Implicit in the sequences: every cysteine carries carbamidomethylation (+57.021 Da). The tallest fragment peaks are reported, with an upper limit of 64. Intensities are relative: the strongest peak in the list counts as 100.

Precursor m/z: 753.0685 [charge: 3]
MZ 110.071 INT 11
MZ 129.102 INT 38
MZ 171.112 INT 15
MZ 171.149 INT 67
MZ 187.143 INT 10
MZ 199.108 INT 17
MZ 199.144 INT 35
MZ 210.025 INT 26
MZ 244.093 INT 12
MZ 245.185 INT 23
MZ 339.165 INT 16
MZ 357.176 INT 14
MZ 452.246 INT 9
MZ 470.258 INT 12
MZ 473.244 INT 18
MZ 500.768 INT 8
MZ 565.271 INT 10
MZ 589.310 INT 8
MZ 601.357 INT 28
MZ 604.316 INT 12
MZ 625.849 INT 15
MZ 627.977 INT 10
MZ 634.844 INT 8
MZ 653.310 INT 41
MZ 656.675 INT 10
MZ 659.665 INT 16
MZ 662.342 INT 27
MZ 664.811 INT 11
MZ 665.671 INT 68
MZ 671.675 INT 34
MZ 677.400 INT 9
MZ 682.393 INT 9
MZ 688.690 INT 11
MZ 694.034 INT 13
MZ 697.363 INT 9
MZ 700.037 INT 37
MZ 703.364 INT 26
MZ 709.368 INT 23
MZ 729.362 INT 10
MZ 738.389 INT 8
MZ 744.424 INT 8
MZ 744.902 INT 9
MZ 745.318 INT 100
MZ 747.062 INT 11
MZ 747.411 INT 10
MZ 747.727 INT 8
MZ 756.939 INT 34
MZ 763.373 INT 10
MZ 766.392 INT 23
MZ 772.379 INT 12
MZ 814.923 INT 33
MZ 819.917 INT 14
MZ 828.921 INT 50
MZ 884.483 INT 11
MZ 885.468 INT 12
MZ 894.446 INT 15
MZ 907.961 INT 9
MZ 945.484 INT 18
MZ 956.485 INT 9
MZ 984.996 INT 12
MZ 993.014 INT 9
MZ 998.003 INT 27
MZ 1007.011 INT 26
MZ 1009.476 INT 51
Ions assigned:
245.19  y2
357.18  int PTGT
470.26  int PTGTI
565.27  b11^2
601.36  y6
664.81  b13^2
745.32  b8
747.06  precursor-H2O^3
756.94  y14^2
763.37  b15-H2O^2
772.38  b15^2
819.92  b16-H2O^2
828.92  b16^2
956.49  b19^2
998.00  b20-H2O^2
1007.01  b20^2
Assignment: AGSNRSGDLRDAQKSIPTGTIL
Probability: 90%
Not ruled out: none in contention
Elemental formula: C93H161N31O34
Theoretical neutral mass: 2256.1822 Da
Error: +0.6 ppm
Share of listed intensity explained: 30%
Bonds covered: 7 of 21
From protein: Solute carrier family 12 member 5 (SLC12A5, Q9H2X9)
Observed mass: 2256.184 Da
Order taken from the database: A1-D8, L9-D11, A12-Q13, K14-S15, P17-G19

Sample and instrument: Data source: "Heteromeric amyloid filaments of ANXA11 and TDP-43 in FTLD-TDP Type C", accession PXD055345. The sample under study is from Homo sapiens. Sample details: material: prefrontal cortex, sarkosyl-insoluble filament extract; clinical group: FTLD-TDP type C; extract: sarkosyl-insoluble, chymotrypsin digest; fraction: 4. The protein sample was treated with chymotrypsin for digestion. Acquisition: HCD on Q Exactive Plus.